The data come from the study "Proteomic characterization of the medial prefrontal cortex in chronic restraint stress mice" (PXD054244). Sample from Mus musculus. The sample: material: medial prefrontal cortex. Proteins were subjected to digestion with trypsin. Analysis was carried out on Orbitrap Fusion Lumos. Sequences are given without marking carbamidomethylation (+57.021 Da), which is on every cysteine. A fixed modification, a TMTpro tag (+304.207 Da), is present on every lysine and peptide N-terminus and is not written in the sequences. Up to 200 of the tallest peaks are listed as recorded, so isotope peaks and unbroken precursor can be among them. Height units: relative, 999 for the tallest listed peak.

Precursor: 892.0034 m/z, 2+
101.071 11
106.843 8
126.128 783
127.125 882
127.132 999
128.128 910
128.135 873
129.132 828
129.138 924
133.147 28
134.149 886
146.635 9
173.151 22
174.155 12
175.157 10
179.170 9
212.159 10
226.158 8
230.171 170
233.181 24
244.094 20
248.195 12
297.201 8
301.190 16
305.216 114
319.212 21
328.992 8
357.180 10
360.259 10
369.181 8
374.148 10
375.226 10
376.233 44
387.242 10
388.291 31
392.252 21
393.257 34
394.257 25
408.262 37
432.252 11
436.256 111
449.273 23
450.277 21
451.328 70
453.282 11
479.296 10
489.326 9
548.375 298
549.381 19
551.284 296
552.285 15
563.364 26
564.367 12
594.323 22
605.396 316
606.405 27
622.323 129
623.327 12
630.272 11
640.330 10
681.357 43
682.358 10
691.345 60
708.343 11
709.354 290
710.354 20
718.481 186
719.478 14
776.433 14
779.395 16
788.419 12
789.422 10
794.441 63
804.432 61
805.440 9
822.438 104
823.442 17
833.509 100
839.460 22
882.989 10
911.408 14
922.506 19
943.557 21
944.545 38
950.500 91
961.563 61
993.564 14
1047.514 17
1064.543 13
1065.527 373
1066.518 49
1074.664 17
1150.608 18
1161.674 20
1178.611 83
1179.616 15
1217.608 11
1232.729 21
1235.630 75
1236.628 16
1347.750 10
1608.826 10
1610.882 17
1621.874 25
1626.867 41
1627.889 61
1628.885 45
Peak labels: 101.07 immonium Q | 126.13 reporter | 127.13 reporter | 127.13 reporter | 128.13 reporter | 128.14 reporter | 129.13 reporter | 129.14 reporter | 133.15 reporter | 134.15 reporter | 244.09 internal QD | 305.22 whole tag | 357.18 internal IQD | 408.26 a1 | 436.26 b1 | 548.38 y2 | 549.38 y2 iso1 | 551.28 b2 | 552.29 b2 iso1 | 594.32 a3 | 605.40 y3 | 606.41 y3 iso1 | 622.32 b3 | 623.33 b3 iso1 | 681.36 a4 | 682.36 a4 iso1 | 691.35 b4-H2O | 709.35 b4 | 710.35 b4 iso1 | 718.48 y4 | 719.48 y4 iso1 | 794.44 a5 | 804.43 b5-H2O | 805.44 b5-H2O iso1 | 822.44 b5 | 823.44 b5 iso1 | 833.51 y5 | 922.51 a6 | 943.56 y6-H2O | 944.55 y6-NH3 | 950.50 b6 | 961.56 y6 | 1047.51 b7-H2O | 1065.53 b7 | 1150.61 a8 | 1161.67 y8 | 1178.61 b8 | 1179.62 b8 iso1 | 1232.73 y9 | 1235.63 b9 | 1236.63 b9 iso1 | 1347.75 y10
Candidate: MDASIQDLGPK
P(correct): 0.99
Not ruled out: n/a
Modified residues: only the fixed ones; Elemental formula: C65[13C]14H133N15[15N]4O24S; Mass error: +4.5 ppm; Cleavages seen: 9 of 10; Source protein: TBC1 domain family member 24 (Tbc1d24, Q3UUG6); Species: Mus musculus; Measured neutral mass: 1781.992 Da; Stretches of unproven order: P10-K11